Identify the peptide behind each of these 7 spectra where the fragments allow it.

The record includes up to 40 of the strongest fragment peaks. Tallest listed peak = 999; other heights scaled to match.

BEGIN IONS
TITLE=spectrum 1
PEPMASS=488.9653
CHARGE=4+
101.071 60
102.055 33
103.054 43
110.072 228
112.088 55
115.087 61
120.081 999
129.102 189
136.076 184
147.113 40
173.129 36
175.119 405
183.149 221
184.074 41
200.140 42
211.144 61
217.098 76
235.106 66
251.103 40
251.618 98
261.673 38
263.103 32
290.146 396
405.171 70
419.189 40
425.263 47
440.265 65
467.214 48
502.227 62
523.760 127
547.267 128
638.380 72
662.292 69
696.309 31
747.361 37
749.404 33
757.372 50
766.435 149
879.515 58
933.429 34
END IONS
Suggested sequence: none found

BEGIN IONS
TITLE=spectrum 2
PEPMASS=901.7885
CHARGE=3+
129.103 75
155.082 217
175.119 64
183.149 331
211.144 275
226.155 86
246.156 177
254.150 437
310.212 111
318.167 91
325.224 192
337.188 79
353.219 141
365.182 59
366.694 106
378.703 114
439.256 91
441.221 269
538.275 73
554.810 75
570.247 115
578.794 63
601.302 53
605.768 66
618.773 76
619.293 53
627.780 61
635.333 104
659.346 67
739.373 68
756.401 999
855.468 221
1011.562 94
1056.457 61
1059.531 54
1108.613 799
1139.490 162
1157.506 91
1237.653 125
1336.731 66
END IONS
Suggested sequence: ASRGS(+79.97)PPPPETPIVEPGVVPGGGIEAR
Estimated probability: 0.85
Alternative assignments: AS(+79.97)RGSPPPPETPIVEPGVVPGGGIEAR (0.15)
The fragments leave the site open.
Ions assigned (top candidate): 756.40 (y8), 1108.61 (y12), 254.15 (internal PGV), 183.15 (internal PI-CO), 211.14 (internal PI), 441.22 (b5-H3PO4), 855.47 (y9), 155.08 (internal PG), 246.16 (y2), 1139.49 (b11-H2O), 353.22 (internal PGVV), 1237.65 (y13), 570.25 (b11-H2O++), 378.70 (y8++), 310.21 (internal PIV), 366.69 (b8-H3PO4++), 635.33 (b7-H3PO4), 1011.56 (y11), 318.17 (b7-H3PO4++), 1157.51 (b11), 439.26 (internal PIVE), 618.77 (b12-H2O++), 554.81 (y12++), 538.28 (b6-H3PO4), 739.37 (y8-NH3), 659.35 (y7), 1336.73 (y14), 175.12 (y1), 578.79 (b12-H3PO4++), 1056.46 (b10), 627.78 (b12++), 1059.53 (b11-H3PO4)

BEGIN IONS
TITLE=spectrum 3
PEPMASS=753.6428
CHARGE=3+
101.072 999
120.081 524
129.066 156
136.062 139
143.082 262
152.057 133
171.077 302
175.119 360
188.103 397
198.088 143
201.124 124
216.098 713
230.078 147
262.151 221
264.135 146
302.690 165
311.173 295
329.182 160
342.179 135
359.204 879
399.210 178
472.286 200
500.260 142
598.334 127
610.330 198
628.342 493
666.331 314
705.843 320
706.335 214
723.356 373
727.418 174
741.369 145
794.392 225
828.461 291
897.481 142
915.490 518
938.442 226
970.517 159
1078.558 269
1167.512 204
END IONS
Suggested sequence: NTTDQGMFVNDGSAGPS(+79.97)THSR
Estimated probability: 0.90
Ions assigned: 101.07 (imm Q), 216.10 (b2), 120.08 (imm F), 188.10 (a2), 723.36 (y7-H3PO4), 175.12 (y1), 666.33 (y6-H3PO4), 938.44 (y10-H3PO4), 794.39 (y8-H3PO4), 262.15 (y2), 1167.51 (y12-H3PO4), 399.21 (y3), 198.09 (b2-H2O), 500.26 (y4)

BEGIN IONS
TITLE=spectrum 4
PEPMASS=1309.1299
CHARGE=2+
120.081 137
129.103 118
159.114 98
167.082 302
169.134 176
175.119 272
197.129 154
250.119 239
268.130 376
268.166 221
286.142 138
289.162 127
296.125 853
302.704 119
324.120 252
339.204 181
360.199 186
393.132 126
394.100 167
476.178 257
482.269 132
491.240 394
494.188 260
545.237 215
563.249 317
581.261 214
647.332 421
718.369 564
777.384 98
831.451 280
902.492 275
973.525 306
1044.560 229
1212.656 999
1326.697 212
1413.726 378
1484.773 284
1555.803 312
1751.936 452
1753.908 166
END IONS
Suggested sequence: no reliable match

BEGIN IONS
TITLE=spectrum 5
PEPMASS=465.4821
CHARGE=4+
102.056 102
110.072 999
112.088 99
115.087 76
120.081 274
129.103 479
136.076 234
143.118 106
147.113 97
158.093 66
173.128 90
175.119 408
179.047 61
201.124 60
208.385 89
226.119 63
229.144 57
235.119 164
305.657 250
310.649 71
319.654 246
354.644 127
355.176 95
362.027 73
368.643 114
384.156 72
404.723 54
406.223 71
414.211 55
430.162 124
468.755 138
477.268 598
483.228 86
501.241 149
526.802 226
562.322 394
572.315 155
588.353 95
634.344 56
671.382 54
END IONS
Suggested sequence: none found

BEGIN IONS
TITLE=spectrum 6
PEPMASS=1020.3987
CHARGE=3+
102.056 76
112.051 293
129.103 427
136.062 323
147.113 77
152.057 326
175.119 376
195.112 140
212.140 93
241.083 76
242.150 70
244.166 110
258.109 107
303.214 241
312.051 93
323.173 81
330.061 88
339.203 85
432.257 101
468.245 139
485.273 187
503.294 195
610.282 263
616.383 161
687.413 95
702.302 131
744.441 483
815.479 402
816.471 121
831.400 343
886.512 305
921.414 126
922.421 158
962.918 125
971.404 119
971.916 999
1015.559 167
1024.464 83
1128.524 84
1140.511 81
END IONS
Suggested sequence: no peptide assigned

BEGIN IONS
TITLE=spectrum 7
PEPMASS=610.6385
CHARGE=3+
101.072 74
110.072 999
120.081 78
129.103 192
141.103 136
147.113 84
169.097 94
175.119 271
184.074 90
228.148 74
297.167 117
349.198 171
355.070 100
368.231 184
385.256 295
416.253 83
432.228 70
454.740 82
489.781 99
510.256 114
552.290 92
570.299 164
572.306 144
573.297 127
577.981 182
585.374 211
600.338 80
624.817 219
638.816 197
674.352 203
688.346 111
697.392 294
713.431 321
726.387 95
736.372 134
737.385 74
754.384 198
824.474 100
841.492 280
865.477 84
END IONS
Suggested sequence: RASVSS(+79.97)PSHQQSIPLR
Estimated probability: 0.55
Alternative assignments: RAS(+79.97)VSSPSHQQSIPLR (0.20); RASVS(+79.97)SPSHQQSIPLR (0.10); RASVSSPS(+79.97)HQQSIPLR (0.10)
The fragments leave the site open.
Ions assigned (top candidate): 110.07 (imm H), 713.43 (y6), 385.26 (y3), 841.49 (y7), 175.12 (y1), 585.37 (y5), 674.35 (b13-H3PO4++), 754.38 (b8-H3PO4), 368.23 (y3-NH3), 577.98 (precursor-H3PO4+++), 570.30 (b6-H3PO4), 297.17 (b3-H2O), 510.26 (b10-H3PO4++), 824.47 (y7-NH3), 489.78 (y8++), 101.07 (imm Q), 228.15 (b2)

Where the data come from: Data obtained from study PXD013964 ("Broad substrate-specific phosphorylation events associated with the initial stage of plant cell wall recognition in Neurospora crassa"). Taxon: Neurospora crassa. Analysis was carried out on Q Exactive.